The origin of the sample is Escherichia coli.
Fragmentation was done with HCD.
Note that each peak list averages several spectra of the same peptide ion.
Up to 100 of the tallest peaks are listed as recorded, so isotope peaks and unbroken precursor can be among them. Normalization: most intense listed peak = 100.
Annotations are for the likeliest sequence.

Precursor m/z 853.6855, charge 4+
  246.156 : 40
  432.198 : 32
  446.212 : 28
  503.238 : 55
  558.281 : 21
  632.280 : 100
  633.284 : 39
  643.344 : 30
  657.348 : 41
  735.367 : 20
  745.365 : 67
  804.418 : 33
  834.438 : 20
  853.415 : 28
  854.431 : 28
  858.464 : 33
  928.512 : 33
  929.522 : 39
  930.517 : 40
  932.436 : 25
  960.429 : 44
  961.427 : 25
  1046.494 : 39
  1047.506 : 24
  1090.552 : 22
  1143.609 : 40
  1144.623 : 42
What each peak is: 432.198 y(3), 503.238 y(4), 632.280 y(5), 745.365 y(6), 558.281 b(5), 657.348 b(6), 804.418 b(7), 633.284 y(5) iso1
What it could be:
1. RNVGMVFQQYNLWPHLTVQQNLIEAPC[+57.0215]R: 0.90
Mods: carbamidomethylation on C27
Monoisotopic mass: 3410.7129 Da
Backbone bonds with an ion: 7 of 27
Taxon: Escherichia coli
Stretches of unproven order: R1-M5, Q8-L22, P26-R28